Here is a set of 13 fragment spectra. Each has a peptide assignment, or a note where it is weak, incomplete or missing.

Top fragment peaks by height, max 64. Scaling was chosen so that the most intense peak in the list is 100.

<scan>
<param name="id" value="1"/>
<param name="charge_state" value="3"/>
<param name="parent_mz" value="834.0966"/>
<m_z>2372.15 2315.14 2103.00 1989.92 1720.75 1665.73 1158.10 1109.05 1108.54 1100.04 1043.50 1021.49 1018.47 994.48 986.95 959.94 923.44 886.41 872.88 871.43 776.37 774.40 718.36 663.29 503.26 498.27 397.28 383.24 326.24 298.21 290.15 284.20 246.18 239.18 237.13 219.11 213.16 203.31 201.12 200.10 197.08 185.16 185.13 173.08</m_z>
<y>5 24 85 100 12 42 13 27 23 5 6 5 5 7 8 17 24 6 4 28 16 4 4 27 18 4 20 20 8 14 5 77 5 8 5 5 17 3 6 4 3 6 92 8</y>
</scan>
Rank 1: AILNIQARC[+57.0215]DARVQNLQAEC[+57.0215]R picked at isotope +1 (prob. 80%); alternatively something else (prob. 20%)
Interpreted peaks: 185.13 [b2] | 298.21 [b3] | 663.29 [y5] | 776.37 [y6] | 1018.47 [y8] | 2315.14 [y19]

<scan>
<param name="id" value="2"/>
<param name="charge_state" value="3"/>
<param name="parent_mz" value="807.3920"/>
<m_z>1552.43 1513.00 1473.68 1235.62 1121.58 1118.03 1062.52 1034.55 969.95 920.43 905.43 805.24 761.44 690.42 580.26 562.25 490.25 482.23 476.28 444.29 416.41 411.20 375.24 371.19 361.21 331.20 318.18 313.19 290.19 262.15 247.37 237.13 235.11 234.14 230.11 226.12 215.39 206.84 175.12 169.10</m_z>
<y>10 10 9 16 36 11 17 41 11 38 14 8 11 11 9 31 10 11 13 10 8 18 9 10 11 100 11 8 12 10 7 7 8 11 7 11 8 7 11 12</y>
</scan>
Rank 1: APQNAVSSEETNDFKQETLPSK (prob. 90%)
Formula: C102H162N28O40
Intensity explained: 40%
Backbone bonds with an ion: 7 of 21
Interpreted peaks: 169.10 [b2] | 226.12 [PQ internal] | 234.14 [y2] | 313.19 [y3-H2O] | 331.20 [y3] | 411.20 [b4] | 482.23 [b5] | 920.43 [y16++] | 969.95 [y17++] | 1062.52 [y19++] | 1118.03 [y20-NH3++]

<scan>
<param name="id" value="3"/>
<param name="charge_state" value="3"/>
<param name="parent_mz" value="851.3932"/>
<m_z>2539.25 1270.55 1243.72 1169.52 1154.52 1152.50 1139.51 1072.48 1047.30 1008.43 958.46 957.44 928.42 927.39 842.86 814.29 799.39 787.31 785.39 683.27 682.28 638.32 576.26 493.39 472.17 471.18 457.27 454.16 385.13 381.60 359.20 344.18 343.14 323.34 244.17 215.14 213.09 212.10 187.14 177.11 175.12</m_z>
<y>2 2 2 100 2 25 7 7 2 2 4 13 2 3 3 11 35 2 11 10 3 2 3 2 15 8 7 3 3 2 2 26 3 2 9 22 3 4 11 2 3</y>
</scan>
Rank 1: TLEIPGN[+0.9840]SDPNMIPDGDFNSYVR (prob. 80%); alternatively TLEIPGNSDPN[+0.9840]MIPDGDFNSYVR (prob. 15%)
The doubt is over which residue is modified.
Interpreted peaks (first sequence): 175.12 [y1] | 187.14 [a2] | 212.10 [PN internal] | 213.09 [DP internal] | 215.14 [b2] | 343.14 [PNM internal] | 344.18 [b3] | 385.13 [PDGD internal] | 457.27 [b4] | 472.17 [PGN[+0.9840]SD internal] | 576.26 [y10-H2O++] | 638.32 [y5] | 785.39 [y6] | 928.42 [b9] | 957.44 [y8] | 1072.48 [y9] | 1139.51 [b11] | 1152.50 [y10-NH3] | 1169.52 [y10] | 1270.55 [b12]

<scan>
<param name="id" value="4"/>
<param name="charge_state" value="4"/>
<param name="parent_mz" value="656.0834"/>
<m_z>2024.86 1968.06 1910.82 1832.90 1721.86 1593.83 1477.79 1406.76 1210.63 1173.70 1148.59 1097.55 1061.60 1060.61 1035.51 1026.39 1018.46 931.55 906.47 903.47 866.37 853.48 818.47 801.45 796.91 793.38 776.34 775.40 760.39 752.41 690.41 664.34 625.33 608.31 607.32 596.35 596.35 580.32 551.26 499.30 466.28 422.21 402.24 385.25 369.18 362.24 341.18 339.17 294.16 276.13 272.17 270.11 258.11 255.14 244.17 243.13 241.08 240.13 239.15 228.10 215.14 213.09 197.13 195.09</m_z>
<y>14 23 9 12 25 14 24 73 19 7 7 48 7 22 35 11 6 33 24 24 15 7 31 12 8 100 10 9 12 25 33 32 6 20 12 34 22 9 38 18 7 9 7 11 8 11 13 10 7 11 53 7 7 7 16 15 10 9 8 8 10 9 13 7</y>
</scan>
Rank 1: QKPDGVFQEDAPVIH[+57.0215]QEMIGGLR (prob. 40%); alternatively something else (prob. 60%)
Interpreted peaks: 239.15 [b2-H2O] | 240.13 [b2-NH3] | 270.11 [PDG internal] | 341.18 [KPD internal] | 369.18 [PDGV internal] | 402.24 [y4] | 607.32 [b6-H2O] | 608.31 [b6-NH3] | 625.33 [b6] | 775.40 [y7] | 796.91 [y14++] | 903.47 [y8] | 1097.55 [y9] | 1210.63 [y10] | 1406.76 [y12] | 1477.79 [y13] | 1721.86 [y15] | 1832.90 [y16-NH3]

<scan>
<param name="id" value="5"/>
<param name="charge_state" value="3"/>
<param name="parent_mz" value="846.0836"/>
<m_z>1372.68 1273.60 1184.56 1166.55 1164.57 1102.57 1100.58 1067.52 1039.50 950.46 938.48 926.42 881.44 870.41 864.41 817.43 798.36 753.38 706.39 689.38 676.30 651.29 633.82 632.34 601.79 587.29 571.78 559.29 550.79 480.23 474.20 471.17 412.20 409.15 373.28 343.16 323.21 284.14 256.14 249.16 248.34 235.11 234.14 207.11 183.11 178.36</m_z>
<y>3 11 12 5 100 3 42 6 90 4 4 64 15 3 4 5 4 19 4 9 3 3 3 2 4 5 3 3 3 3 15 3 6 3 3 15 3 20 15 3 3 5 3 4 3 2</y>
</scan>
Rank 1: [+57.0215]-KAFC[+57.0215]SFQIYAVPWQGTM[+15.9949]TLSK (prob. 55%); alternatively K[+57.0215]AFC[+57.0215]SFQIYAVPWQGTM[+15.9949]TLSK (prob. 15%); alternatively something else (prob. 30%)
The doubt is over which residue is modified.
Interpreted peaks (first sequence): 207.11 [SF-CO internal] | 234.14 [y2] | 235.11 [SF internal] | 256.14 [PW-CO internal] | 284.14 [PW internal] | 412.20 [PWQ internal] | 601.79 [b9++] | 651.29 [b5] | 689.38 [y7-CH4SO] | 753.38 [y7] | 798.36 [b6] | 864.41 [y8-NH3] | 881.44 [y8] | 926.42 [b7] | 1039.50 [b8] | 1067.52 [y9] | 1100.58 [y10-CH4SO] | 1164.57 [y10] | 1184.56 [b9-H2O] | 1273.60 [b10] | 1372.68 [b11]

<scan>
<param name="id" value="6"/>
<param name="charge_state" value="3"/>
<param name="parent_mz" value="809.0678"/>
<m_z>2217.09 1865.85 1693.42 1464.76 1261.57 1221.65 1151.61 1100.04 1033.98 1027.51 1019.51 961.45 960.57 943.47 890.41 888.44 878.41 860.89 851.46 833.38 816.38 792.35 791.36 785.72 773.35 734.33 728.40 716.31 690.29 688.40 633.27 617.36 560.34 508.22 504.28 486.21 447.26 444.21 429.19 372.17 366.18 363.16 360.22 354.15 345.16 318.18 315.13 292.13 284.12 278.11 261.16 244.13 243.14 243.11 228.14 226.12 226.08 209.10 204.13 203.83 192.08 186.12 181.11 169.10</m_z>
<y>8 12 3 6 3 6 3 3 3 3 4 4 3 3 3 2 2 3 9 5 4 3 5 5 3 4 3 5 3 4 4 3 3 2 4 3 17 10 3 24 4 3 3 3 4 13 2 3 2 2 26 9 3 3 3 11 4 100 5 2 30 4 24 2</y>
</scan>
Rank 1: AHYGGFTVQNEANK[+57.0215]YQISVNK (prob. 60%); alternatively AHYGGFTVQNE[+57.0215]ANKYQISVNK (prob. 10%); alternatively something else (prob. 30%)
The doubt is over which residue is modified.
Interpreted peaks (first sequence): 181.11 [a2] | 209.10 [b2] | 228.14 [VQ internal] | 243.11 [QN internal] | 243.14 [y2-H2O] | 244.13 [y2-NH3] | 261.16 [y2] | 278.11 [YGG internal] | 292.13 [YQ internal] | 315.13 [NEA internal] | 354.15 [b3-H2O] | 360.22 [y3] | 363.16 [GGFT internal] | 372.17 [b3] | 429.19 [b4] | 447.26 [y4] | 486.21 [b5] | 560.34 [y5] | 633.27 [b6] | 688.40 [y6] | 716.31 [b7-H2O] | 734.33 [b7] | 833.38 [b8] | 851.46 [y7] | 860.89 [b15-NH3++] | 888.44 [y15-NH3++] | 961.45 [b9] | 1027.51 [y18++] | 1100.04 [y19-H2O++] | 1221.65 [y10] | 1464.76 [y12] | 1865.85 [b16] | 2217.09 [y19]

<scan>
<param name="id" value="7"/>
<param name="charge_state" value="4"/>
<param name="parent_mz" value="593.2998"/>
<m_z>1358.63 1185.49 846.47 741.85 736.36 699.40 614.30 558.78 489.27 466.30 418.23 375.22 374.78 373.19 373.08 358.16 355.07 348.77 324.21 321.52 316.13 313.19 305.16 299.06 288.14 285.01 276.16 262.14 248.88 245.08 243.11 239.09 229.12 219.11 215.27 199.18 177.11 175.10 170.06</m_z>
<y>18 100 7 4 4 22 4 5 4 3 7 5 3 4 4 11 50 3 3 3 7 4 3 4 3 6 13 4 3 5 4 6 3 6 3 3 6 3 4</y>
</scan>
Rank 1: EDLIWELLNQAQEH[+57.0215]FGKDK (prob. 20%); alternatively EDLIWELLNQAQEHFGK[+57.0215]DK (prob. 15%); alternatively EDLIWELLNQAQE[+57.0215]HFGKDK (prob. 5%); alternatively something else (prob. 60%)
The doubt is over which residue is modified.
Interpreted peaks (first sequence): 245.08 [b2] | 262.14 [y2] | 358.16 [b3] | 558.78 [y9++] | 614.30 [y10-NH3++] | 736.36 [y12++] | 1358.63 [y11]

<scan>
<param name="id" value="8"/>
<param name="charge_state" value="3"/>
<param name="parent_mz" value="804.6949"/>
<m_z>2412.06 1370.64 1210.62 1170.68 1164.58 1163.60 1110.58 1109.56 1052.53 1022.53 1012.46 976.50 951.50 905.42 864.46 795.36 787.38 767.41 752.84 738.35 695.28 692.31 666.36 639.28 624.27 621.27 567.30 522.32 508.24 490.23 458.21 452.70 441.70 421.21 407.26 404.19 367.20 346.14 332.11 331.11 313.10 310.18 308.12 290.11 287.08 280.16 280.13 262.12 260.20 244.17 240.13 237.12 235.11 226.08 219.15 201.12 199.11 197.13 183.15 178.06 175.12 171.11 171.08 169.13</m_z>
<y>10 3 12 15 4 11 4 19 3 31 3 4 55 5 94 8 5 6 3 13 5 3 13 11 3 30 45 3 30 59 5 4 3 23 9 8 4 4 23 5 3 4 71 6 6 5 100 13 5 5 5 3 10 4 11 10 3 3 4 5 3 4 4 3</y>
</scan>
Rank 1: [+57.0215]-SYLSMVGSC[+57.0215]C[+57.0215]TSASPTVC[+57.0215]FLK (prob. 75%); alternatively something else (prob. 25%)
Interpreted peaks: 171.11 [PT-CO internal] | 199.11 [PT internal] | 201.12 [LS internal] | 260.20 [y2] | 280.13 [a2] | 290.11 [b2-H2O] | 308.12 [b2] | 407.26 [y3] | 421.21 [b3] | 458.21 [PTVC[+57.0215] internal] | 490.23 [b4-H2O] | 508.24 [b4] | 567.30 [y4] | 621.27 [b5-H2O] | 639.28 [b5] | 666.36 [y5] | 738.35 [b6] | 767.41 [y6] | 795.36 [b7] | 864.46 [y7] | 951.50 [y8] | 1022.53 [y9] | 1109.56 [y10] | 1210.62 [y11] | 1370.64 [y12] | 2412.06 [precursor]

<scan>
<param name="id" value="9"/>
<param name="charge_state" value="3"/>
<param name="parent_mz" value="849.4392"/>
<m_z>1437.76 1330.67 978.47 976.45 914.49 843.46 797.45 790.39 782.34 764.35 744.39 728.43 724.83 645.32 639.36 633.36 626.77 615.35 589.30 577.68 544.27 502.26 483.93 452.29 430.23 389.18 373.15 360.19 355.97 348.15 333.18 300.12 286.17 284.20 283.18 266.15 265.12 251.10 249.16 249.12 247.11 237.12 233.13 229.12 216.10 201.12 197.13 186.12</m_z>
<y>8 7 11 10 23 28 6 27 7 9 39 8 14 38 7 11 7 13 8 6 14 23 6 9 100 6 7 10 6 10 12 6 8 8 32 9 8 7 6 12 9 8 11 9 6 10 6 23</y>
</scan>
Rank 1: YTIAALLSPYSYSTTAVVTNPK[+57.0215]E (prob. 30%); alternatively YTIAALLSPYSYSTTAVVTNPKE[+57.0215] (prob. 10%); alternatively something else (prob. 60%)
The doubt is over which residue is modified.
Interpreted peaks (first sequence): 201.12 [LS internal] | 216.10 [TN internal] | 237.12 [a2] | 247.11 [b2-H2O] | 251.10 [YS internal] | 265.12 [b2] | 283.18 [PK[+57.0215] internal] | 286.17 [TIA internal] | 333.18 [y2] | 348.15 [SPY internal] | 360.19 [b3-H2O] | 430.23 [y3] | 502.26 [b5-H2O] | 544.27 [y4] | 615.35 [b6-H2O] | 633.36 [b6] | 645.32 [y5] | 728.43 [b7-H2O] | 744.39 [y6] | 843.46 [y7] | 914.49 [y8]

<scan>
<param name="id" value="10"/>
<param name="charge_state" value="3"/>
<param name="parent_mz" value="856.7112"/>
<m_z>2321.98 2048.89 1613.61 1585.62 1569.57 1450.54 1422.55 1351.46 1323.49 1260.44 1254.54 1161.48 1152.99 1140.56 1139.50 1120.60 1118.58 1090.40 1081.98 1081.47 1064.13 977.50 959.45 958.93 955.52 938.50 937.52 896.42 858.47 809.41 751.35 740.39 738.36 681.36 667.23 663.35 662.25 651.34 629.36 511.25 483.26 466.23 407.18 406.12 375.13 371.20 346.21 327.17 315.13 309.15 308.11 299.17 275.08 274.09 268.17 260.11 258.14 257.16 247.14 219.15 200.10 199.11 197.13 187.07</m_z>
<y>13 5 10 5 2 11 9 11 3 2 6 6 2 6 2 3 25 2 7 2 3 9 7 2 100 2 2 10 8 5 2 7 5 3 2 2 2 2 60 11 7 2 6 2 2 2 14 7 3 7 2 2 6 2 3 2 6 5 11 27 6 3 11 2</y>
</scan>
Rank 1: VFC[+57.0215]NMETGETC[+57.0215]VYPTQPSVAQK + a sodium ion in place of a proton (+21.982 Da) (site open) (prob. 40%); alternatively something else (prob. 60%)
Interpreted peaks: 199.11 [PT internal] | 200.10 [AQ internal] | 219.15 [a2] | 247.14 [b2] | 257.16 [y2-H2O] | 258.14 [y2-NH3] | 260.11 [C[+57.0215]V internal] | 275.08 [C[+57.0215]N internal] | 299.17 [VAQ internal] | 308.11 [FC[+57.0215] internal] | 309.15 [PTQ-H2O internal] | 327.17 [PTQ internal] | 346.21 [y3] | 406.12 [C[+57.0215]NM internal] | 407.18 [b3] | 483.26 [PSVAQ internal] | 511.25 [PTQPS internal] | 629.36 [y6] | 740.39 [y7-NH3] | 858.47 [y8] | 937.52 [y9-H2O] | 938.50 [y9-NH3] | 955.52 [y9] | 958.93 [y17++] | 1081.47 [y19++] | 1090.40 [b9] | 1118.58 [y10] | 1152.99 [y20-NH3++] | 1161.48 [y20++] | 1351.46 [b11] | 1450.54 [b12] | 1613.61 [b13] | 2321.98 [y20]

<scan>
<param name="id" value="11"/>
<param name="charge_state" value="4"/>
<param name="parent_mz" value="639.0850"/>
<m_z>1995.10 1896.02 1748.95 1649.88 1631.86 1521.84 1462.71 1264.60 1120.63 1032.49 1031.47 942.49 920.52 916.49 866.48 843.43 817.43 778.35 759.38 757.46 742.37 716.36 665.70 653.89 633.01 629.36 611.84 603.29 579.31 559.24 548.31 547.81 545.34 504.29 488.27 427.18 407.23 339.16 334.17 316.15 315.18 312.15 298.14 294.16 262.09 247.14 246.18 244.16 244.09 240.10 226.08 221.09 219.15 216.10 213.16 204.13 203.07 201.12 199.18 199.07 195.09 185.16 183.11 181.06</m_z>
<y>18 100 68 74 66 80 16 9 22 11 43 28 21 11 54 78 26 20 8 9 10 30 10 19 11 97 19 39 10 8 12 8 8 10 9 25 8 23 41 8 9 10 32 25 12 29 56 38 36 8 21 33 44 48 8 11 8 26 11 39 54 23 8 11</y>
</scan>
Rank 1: NEDSLVFVQTDK[+57.0215]SIYKPGQTVK (prob. 50%); alternatively NEDSLVFVQTD[+57.0215]KSIYKPGQTVK (prob. 20%); alternatively something else (prob. 30%)
The doubt is over which residue is modified.
Interpreted peaks (first sequence): 183.11 [SL-H2O internal] | 185.16 [LV-CO internal] | 201.12 [SL internal] | 203.07 [DS internal] | 213.16 [LV internal] | 216.10 [a2] | 219.15 [VF-CO internal] | 226.08 [b2-H2O] | 244.09 [b2] | 246.18 [y2] | 247.14 [VF internal] | 298.14 [DSL-H2O internal] | 315.18 [y6++] | 316.15 [DSL internal] | 559.24 [b5] | 629.36 [y6] | 665.70 [y17+++] | 757.46 [y7] | 920.52 [y8] | 1032.49 [b9] | 1120.63 [y10] | 1521.84 [y13] | 1631.86 [y14-H2O] | 1649.88 [y14] | 1748.95 [y15] | 1896.02 [y16] | 1995.10 [y17]

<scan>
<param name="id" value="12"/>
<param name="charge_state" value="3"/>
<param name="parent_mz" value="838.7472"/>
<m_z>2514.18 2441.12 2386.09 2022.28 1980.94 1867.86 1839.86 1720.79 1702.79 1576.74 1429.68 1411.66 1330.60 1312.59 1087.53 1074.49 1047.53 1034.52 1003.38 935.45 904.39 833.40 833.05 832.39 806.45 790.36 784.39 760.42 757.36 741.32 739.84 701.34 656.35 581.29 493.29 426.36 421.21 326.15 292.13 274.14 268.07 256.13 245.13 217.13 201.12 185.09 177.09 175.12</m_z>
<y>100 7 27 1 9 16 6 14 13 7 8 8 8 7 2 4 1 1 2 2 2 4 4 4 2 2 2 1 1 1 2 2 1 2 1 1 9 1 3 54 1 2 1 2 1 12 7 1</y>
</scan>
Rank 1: [+57.0215]-KGHIYQGSEADSVFSGFLIFPSA (prob. 40%); alternatively KGH[+57.0215]IYQGSEADSVFSGFLIFPSA (prob. 20%); alternatively K[+57.0215]GHIYQGSEADSVFSGFLIFPSA (prob. 15%); alternatively something else (prob. 25%)
The doubt is over which residue is modified.
Interpreted peaks (first sequence): 177.09 [y2] | 185.09 [PS internal] | 217.13 [FP-CO internal] | 245.13 [FP internal] | 256.13 [y3-H2O] | 274.14 [y3] | 292.13 [YQ internal] | 421.21 [y4] | 493.29 [b4] | 656.35 [b5] | 832.39 [b15++] | 1312.59 [b12-H2O] | 1330.60 [b12] | 1411.66 [b13-H2O] | 1429.68 [b13] | 1576.74 [b14] | 1702.79 [b16-H2O] | 1720.79 [b16] | 1839.86 [a17] | 1867.86 [b17] | 1980.94 [b18]

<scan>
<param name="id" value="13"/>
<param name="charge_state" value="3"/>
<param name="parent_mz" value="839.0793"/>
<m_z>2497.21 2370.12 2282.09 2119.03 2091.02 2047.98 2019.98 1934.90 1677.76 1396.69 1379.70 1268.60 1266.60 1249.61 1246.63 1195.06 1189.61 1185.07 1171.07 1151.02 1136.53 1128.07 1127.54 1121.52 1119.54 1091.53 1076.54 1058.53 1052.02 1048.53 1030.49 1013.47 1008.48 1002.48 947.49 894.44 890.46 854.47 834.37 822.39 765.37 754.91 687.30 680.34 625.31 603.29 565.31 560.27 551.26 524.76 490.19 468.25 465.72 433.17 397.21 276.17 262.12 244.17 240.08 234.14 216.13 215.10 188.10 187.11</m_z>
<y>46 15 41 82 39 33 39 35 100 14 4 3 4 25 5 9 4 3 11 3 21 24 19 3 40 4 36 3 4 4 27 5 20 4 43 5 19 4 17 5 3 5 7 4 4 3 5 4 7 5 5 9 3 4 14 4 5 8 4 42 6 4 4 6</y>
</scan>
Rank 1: unassigned

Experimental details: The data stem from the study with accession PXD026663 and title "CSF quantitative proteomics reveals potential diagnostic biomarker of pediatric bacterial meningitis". Organism of origin: Homo sapiens. The proteins underwent trypsin digestion. Instrument for these spectra: Q Exactive. Where isotope peaks gave a fragment's charge, it was converted to its singly charged m/z.